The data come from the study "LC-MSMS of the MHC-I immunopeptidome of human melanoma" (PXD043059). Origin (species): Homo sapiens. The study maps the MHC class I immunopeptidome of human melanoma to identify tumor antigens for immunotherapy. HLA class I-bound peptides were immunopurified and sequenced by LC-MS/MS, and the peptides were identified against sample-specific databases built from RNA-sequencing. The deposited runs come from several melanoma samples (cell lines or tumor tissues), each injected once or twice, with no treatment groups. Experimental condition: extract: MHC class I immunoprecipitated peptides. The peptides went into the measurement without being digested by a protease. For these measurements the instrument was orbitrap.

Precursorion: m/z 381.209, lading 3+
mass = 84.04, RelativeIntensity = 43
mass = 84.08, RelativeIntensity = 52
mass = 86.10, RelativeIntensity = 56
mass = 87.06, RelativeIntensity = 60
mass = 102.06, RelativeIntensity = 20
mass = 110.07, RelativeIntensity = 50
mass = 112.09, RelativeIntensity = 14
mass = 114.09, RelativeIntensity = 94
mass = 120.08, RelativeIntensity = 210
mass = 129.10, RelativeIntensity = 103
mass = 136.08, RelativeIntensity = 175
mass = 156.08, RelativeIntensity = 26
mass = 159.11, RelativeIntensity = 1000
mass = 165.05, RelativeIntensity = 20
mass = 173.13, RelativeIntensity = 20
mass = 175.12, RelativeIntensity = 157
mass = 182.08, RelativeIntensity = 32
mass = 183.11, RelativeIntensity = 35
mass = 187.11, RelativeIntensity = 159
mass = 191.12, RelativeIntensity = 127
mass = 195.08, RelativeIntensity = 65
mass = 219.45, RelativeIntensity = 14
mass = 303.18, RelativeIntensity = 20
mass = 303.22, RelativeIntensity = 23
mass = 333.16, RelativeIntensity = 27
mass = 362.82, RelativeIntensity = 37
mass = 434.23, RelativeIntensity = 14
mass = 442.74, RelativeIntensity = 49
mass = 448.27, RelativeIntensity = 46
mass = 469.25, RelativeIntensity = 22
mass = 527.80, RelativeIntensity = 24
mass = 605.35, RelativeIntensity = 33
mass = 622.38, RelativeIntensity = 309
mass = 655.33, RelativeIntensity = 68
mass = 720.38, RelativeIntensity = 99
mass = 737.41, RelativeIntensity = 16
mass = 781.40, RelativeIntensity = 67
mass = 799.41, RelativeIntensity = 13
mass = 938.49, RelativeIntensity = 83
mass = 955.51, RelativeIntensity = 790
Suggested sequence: SVAFDYRKR, confident
PTMs: none
Matched intensity: 77%
Backbone bonds with an ion: 7 of 8
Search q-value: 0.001
Protein: Spectrin beta chain, non-erythrocytic 2 (SPTBN2, O15020)
Organism: Homo sapiens
Neutral mass: 1140.605 Da
Fragment ions: a2 at 159.11; y7 at 955.51; y4 at 622.38; imm(F) at 120.08; imm(Y) at 136.08; b2 at 187.11; y1 at 175.12; y5-NH3 at 720.38; y7-NH3 at 938.49; imm(K-NH3) at 84.08; y6++ at 442.74; int. YRK at 448.27; y4-NH3 at 605.35; y8++ at 527.80; y2 at 303.22; y7-H2O++ at 469.25; y4-NH3++ at 303.18; y5 at 737.41; imm(R-NH3) at 112.09; y6-NH3++ at 434.23